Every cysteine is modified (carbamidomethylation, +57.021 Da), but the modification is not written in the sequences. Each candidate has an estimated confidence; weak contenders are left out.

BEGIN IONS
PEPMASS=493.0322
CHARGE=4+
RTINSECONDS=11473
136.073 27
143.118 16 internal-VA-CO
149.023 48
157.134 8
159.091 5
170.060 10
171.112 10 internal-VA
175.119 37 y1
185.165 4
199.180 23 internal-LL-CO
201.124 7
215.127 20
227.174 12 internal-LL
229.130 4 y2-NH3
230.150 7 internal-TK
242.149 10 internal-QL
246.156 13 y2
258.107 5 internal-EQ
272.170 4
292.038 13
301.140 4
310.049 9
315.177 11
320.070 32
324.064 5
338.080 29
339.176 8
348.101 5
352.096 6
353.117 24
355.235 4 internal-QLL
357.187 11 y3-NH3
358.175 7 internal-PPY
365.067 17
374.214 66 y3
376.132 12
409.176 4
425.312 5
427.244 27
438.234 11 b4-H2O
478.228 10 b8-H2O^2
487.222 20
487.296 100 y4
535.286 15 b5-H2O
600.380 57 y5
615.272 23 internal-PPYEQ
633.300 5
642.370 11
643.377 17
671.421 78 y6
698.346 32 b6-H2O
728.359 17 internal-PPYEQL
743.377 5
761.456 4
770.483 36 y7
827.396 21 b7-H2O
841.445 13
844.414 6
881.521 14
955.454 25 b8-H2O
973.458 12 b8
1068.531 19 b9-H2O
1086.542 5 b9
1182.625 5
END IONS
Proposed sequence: ETKPPYEQLLVALLQAR
Match probability: 99%
PTMs: none; Elemental formula: C90H149N23O26; Matched intensity: 61%; Order not fixed by the main ion series: E1-Q8

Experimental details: Organism: Schistosoma mansoni. Sample details: material: male posterior third (back end); time: adult, 45 days after mouse infection; sex: male. Digestion was done with trypsin.